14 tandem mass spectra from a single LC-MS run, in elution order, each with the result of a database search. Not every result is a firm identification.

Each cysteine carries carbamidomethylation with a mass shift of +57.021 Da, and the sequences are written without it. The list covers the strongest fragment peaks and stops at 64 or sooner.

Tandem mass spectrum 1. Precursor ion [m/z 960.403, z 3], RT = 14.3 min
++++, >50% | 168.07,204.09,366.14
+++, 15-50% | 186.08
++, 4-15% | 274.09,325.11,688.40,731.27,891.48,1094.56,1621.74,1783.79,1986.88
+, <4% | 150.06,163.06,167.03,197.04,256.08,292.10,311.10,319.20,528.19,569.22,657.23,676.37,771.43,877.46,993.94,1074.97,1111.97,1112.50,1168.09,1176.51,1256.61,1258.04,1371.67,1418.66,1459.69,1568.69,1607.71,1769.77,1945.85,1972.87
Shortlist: none found

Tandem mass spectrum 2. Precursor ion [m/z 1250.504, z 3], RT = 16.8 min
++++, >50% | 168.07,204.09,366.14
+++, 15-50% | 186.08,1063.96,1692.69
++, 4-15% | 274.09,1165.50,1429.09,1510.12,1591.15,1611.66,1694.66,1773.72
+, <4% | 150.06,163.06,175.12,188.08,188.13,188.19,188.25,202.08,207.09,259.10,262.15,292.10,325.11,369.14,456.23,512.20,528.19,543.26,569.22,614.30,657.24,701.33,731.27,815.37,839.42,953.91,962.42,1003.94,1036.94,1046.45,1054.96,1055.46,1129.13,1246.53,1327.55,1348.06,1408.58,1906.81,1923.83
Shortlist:
#1 NSGLYTCQANNSASGHSR plus an N-glycan near 1826 Da; its composition is open 0.90
Ions assigned:
175.12	y1
262.15	y2
456.23	y4
543.26	y5
614.30	y6
701.33	y7
815.37	y8
202.08	b2
259.10	b3
168.07	ox HexNAc-2H2O
186.08	ox HexNAc-H2O
204.09	ox HexNAc
366.14	ox HexHexNAc
528.19	ox Hex2HexNAc
962.42	Y0^2
1063.96	Y1^2
1165.50	Y2^2
1246.53	Y3^2
1327.55	Y4^2
1408.58	Y5^2
1923.83	Y0

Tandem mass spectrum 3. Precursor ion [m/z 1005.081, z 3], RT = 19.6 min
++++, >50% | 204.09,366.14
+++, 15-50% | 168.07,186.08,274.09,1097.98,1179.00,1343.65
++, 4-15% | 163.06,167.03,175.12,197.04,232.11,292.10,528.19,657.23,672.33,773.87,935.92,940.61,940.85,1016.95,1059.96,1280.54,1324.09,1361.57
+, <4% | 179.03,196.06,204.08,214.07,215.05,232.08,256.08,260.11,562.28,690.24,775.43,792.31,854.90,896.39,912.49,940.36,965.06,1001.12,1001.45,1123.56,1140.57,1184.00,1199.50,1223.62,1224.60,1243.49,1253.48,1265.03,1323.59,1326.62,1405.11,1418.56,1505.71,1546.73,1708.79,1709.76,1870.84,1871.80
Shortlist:
#1 NN(+1872.65)HTASILDR 0.90
Ions assigned:
175.12	y1
775.43	y7
912.49	y8
168.07	ox HexNAc-2H2O
186.08	ox HexNAc-H2O
204.09	ox HexNAc
274.09	ox NeuAc-H2O
292.10	ox NeuAc
366.14	ox HexHexNAc
528.19	ox Hex2HexNAc
657.23	ox HexHexNAcNeuAc
672.33	Y1^2
773.87	Y2^2
854.90	Y3^2
935.92	Y4^2
1016.95	Y5^2
1140.57	Y0
1343.65	Y1
1546.73	Y2
1708.79	Y3
1870.84	Y4

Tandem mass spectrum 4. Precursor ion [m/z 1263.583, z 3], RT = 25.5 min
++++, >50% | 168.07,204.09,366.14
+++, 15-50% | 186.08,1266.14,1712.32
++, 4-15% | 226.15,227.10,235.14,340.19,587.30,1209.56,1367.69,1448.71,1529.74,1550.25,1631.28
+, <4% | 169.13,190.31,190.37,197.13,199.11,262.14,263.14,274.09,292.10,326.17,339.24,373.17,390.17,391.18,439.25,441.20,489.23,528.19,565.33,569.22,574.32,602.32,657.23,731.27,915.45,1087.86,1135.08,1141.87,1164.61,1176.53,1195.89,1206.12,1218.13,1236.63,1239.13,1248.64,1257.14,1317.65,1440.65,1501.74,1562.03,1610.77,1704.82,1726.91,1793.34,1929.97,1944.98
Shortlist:
#1 VYPELPKPSISSN(+1460.53)NSKPVEDK 0.90
Ions assigned:
262.14	y2
391.18	y3
587.30	y5
1501.74	y14
1726.91	y16
263.14	b2
489.23	b4
602.32	b5
373.17	y3-18
235.14	a2
574.32	a5
168.07	ox HexNAc-2H2O
186.08	ox HexNAc-H2O
204.09	ox HexNAc
366.14	ox HexHexNAc
528.19	ox Hex2HexNAc
1164.61	Y0^2
1266.14	Y1^2
1367.69	Y2^2
1448.71	Y3^2
1529.74	Y4^2
1610.77	Y5^2
169.13	internal-PV-28
197.13	internal-PV
199.11	internal-PE-28
226.15	internal-PK
227.10	internal-PE
326.17	internal-PVE
339.24	internal-LPK
340.19	internal-PEL
390.17	internal-YPE
441.20	internal-PVED
565.33	internal-PELPK

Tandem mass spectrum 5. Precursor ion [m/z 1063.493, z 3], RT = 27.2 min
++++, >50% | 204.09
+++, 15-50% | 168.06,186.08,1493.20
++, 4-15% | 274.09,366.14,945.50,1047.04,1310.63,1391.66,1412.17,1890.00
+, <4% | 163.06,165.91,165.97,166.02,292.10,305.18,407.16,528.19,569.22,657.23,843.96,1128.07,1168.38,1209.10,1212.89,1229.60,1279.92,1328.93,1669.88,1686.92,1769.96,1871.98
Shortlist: no reliable match

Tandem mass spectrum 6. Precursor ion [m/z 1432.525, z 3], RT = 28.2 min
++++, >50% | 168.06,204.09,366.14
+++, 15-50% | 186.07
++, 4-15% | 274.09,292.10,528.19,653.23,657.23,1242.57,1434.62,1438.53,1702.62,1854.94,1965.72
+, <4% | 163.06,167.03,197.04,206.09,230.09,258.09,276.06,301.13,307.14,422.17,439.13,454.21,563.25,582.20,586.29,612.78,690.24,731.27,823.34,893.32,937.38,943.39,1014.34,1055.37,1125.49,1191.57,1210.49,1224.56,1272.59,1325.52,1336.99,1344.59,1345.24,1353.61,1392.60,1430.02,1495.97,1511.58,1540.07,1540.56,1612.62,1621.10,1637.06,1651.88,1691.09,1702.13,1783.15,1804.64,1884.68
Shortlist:
#1 CDYYGCNQTADDCLNGLACDCK with an N-glycan of about 1623 Da, composition not settled 0.90
Ions assigned:
307.14	y2
422.17	y3
582.20	y4
653.23	y5
823.34	y7
937.38	y8
1210.49	y10
1325.52	y11
1511.58	y13
1612.62	y14
276.06	b2
439.13	b3
168.06	ox HexNAc-2H2O
186.07	ox HexNAc-H2O
204.09	ox HexNAc
366.14	ox HexHexNAc
528.19	ox Hex2HexNAc
1336.99	Y0^2
1438.53	Y1^2
1540.07	Y2^2
1621.10	Y3^2
1783.15	Y5^2
1540.56	Y2^2 iso1

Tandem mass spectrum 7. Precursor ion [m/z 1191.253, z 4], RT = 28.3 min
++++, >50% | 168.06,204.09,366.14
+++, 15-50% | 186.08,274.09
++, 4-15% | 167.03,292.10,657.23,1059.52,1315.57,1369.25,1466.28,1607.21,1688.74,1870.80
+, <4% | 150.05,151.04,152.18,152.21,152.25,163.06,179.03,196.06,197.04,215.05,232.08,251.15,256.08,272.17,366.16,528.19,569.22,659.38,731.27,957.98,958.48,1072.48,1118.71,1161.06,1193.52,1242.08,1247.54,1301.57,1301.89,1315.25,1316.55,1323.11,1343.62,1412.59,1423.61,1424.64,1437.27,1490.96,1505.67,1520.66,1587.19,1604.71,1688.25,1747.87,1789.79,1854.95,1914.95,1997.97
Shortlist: not identified

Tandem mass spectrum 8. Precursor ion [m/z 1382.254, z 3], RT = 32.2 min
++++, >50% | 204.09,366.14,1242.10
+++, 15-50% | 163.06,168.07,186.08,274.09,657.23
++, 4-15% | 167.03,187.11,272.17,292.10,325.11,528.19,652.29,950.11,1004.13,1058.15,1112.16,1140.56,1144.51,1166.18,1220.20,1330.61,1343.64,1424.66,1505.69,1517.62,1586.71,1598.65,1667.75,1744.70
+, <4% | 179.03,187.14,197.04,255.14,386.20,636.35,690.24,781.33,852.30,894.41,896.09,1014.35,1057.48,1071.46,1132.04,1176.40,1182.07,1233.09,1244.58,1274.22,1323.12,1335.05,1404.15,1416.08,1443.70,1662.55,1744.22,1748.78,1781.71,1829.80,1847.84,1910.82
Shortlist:
#1 TINGIHSNISVSYLEGCYPR plus an N-glycan near 1865 Da; its composition is open 0.90
Ions assigned:
272.17	y2
652.29	y5
781.33	y6
894.41	y7
1057.48	y8
1144.51	y9
1330.61	y11
1443.70	y12
386.20	b4
636.35	b6
255.14	y2-17
187.14	a2
168.07	ox HexNAc-2H2O
186.08	ox HexNAc-H2O
204.09	ox HexNAc
366.14	ox HexHexNAc
528.19	ox Hex2HexNAc
896.09	Y2^3
950.11	Y3^3
1004.13	Y4^3
1058.15	Y5^3
1140.56	Y0^2
1242.10	Y1^2
1343.64	Y2^2
1424.66	Y3^2
1505.69	Y4^2
1586.71	Y5^2
187.11	internal-SV

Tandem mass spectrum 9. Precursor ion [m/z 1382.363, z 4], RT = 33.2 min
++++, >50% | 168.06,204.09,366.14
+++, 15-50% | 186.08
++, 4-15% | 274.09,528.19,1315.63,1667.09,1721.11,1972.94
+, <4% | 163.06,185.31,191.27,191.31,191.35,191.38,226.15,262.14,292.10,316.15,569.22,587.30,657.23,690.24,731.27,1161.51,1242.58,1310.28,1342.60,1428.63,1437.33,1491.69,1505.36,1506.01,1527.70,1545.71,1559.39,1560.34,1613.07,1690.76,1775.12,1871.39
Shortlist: unassigned

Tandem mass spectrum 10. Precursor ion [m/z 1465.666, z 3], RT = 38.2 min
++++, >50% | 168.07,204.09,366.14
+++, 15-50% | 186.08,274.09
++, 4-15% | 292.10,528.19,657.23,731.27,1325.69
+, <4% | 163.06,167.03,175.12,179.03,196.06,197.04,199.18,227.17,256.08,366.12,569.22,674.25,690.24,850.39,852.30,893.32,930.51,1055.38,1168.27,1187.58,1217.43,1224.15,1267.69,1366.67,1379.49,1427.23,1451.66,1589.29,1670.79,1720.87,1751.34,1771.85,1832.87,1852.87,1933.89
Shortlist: unidentified

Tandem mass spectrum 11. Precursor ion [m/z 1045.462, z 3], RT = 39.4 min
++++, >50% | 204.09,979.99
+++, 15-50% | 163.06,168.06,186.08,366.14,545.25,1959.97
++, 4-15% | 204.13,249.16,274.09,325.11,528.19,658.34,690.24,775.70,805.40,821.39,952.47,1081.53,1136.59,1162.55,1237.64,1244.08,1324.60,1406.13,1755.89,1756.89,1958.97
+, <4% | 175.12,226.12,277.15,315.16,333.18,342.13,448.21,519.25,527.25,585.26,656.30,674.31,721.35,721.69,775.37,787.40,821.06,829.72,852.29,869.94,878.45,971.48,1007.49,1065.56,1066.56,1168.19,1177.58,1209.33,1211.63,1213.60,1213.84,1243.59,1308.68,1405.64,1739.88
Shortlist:
#1 YLGNATAIFFLPDEGK carrying about 1378 Da of N-glycan of unsettled composition 0.90
Ions assigned:
204.13	y2
333.18	y3
545.25	y5
658.34	y6
805.40	y7
952.47	y8
1065.56	y9
1136.59	y10
1237.64	y11
277.15	b2
519.25	b5
1211.63	b11
315.16	y3-18
527.25	y5-18
674.31	b7-17
787.40	b8-17
1081.53	b10-17
249.16	a2
168.06	ox HexNAc-2H2O
186.08	ox HexNAc-H2O
204.09	ox HexNAc
366.14	ox HexHexNAc
528.19	ox Hex2HexNAc
721.35	Y2^3
775.37	Y3^3
878.45	Y0^2
979.99	Y1^2
1162.55	Y3^2
1324.60	Y5^2
1755.89	Y0
1958.97	Y1
342.13	internal-PDE
721.69	Y2^3 iso1
775.70	Y3^3 iso1
1066.56	y9 iso1
1756.89	Y0 iso1
1959.97	Y1 iso1

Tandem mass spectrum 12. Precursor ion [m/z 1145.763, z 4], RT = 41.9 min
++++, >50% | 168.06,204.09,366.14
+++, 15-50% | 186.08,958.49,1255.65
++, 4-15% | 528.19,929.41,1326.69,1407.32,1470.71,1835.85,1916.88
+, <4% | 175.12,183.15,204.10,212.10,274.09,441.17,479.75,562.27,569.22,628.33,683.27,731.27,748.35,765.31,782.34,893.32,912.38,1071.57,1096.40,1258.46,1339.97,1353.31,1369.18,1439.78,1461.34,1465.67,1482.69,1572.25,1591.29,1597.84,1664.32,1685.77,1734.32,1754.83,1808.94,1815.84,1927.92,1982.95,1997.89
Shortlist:
#1 NPNNDQVFPNGTLAPSIPIWGGSWR plus an N-glycan near 1841 Da; its composition is open, taking the precursor as the M+2 isotope peak 0.90
Ions assigned:
175.12	y1
562.27	y5
748.35	y6
958.49	y8
479.75	y8^2
1071.57	y9
1255.65	y11
628.33	y11^2
1326.69	y12
1439.78	y13
1597.84	y15
1808.94	y17
212.10	b2
683.27	b6
782.34	b7
929.41	b8
1482.69	b14
765.31	b7-17
912.38	b8-17
1465.67	b14-17
168.06	ox HexNAc-2H2O
186.08	ox HexNAc-H2O
204.09	ox HexNAc
274.09	ox NeuAc-H2O
366.14	ox HexHexNAc
528.19	ox Hex2HexNAc
1369.18	Y0^2
1470.71	Y1^2
1572.25	Y2^2
441.17	internal-PNND

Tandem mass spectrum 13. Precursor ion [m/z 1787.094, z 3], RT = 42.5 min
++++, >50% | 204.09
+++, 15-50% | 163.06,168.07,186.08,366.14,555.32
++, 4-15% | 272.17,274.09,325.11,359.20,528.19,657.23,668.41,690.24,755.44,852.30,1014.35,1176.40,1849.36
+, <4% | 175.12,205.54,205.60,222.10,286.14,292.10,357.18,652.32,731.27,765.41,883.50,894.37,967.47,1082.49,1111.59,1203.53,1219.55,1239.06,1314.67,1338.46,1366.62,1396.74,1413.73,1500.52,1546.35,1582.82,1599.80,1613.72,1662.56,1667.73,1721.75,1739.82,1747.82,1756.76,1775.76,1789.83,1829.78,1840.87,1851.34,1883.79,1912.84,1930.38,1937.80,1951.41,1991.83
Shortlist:
#1 DAVAFTCEPETQDATYLWWVNNQSLPVSPR with an N-glycan of about 1865 Da, composition not settled 0.90
Ions assigned:
175.12	y1
272.17	y2
359.20	y3
555.32	y5
668.41	y6
755.44	y7
883.50	y8
1111.59	y10
1396.74	y12
1582.82	y13
286.14	b3
357.18	b4
894.37	b8
1912.84	b17
168.07	ox HexNAc-2H2O
186.08	ox HexNAc-H2O
204.09	ox HexNAc
366.14	ox HexHexNAc
528.19	ox Hex2HexNAc
1747.82	Y0^2
1849.36	Y1^2

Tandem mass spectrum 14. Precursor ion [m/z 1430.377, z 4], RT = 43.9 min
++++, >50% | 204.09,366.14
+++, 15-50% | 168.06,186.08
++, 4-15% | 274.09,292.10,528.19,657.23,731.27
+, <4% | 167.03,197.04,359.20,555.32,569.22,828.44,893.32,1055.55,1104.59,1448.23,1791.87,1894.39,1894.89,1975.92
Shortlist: no reliable match

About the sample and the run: The peptides come from proteins digested with trypsin. MS2 fragmentation method: HCD.